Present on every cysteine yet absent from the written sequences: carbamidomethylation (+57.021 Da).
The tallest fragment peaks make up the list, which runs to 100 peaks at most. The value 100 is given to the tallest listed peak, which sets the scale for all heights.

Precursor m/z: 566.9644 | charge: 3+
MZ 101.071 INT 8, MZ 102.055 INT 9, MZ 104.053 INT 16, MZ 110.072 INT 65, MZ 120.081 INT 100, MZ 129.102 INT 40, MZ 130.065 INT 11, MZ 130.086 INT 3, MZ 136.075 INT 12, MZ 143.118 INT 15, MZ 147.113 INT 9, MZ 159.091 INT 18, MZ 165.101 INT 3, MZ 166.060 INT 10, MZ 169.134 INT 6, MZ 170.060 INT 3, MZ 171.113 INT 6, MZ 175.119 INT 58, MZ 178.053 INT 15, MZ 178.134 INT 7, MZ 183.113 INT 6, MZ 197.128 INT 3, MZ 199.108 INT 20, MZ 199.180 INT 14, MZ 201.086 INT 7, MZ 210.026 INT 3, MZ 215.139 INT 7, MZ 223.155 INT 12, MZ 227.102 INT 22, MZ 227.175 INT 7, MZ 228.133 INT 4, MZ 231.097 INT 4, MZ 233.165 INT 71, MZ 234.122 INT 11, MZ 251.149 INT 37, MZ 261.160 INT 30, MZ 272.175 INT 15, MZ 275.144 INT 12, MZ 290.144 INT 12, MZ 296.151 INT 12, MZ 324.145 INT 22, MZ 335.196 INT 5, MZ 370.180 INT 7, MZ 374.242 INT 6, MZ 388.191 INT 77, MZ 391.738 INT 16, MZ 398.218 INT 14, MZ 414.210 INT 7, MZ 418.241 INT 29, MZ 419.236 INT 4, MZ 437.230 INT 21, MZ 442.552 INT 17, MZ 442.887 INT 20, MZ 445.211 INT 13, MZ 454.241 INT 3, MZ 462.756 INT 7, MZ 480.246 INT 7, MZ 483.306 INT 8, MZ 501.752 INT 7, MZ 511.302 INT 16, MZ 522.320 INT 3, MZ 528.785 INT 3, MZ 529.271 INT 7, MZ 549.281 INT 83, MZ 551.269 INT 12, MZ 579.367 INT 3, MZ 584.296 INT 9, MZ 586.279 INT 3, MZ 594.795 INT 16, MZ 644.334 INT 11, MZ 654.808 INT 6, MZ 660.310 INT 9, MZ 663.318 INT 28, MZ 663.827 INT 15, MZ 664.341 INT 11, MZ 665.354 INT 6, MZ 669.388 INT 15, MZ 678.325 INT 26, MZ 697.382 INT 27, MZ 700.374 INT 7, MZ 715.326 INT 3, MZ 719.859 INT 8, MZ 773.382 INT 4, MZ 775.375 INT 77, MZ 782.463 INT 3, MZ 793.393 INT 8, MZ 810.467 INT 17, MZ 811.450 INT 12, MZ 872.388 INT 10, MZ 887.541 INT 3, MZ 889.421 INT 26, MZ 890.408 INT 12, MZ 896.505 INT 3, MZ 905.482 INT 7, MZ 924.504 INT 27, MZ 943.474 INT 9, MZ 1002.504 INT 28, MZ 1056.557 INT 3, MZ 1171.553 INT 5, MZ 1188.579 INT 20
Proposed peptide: LFLHWINPEMKDR - very high, 99%
Modified residues: none; Molecular formula: C79H119N21O19S; Error: +0.1 ppm; Bond coverage: 12 of 12; Protein: Protein SPATA31F3 (SPATA31F3, A6NFA0); Stretches of unproven order: none
Peak assignments:
175.119: y1
290.144: y2
418.241: y3
549.281: y4
275.144: y4^2
678.325: y5
775.375: y6
388.191: y6^2
889.421: y7
445.211: y7^2
1002.504: y8
501.752: y8^2
1188.579: y9
594.795: y9^2
663.318: y10^2
442.552: y10^3
719.859: y11^2
480.246: y11^3
793.393: y12^2
529.271: y12^3
261.160: b2
374.242: b3
511.302: b4
697.382: b5
810.467: b6
924.504: b7
462.756: b7^2
660.310: y5-H2O
872.388: y7-NH3
1171.553: y9-NH3
586.279: y9-NH3^2
654.808: y10-NH3^2
454.241: b7-NH3^2
233.165: a2
483.306: a4
669.388: a5
199.108: internal-PE-CO
223.155: internal-LH-CO
227.102: internal-PE
228.133: internal-IN
251.149: internal-LH
296.151: internal-HW-CO
324.145: internal-HW
398.218: internal-FLH
414.210: internal-WIN
437.230: internal-LHW
551.269: internal-HWIN
584.296: internal-FLHW
102.055: immonium E
104.053: immonium M
110.072: immonium H
120.081: immonium F
159.091: immonium W
442.887: y10^3 iso1

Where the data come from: The origin of the sample is Homo sapiens. The sample: material: ejaculated spermatozoa. Protease for the digest: trypsin. Note that fragmentation was by HCD.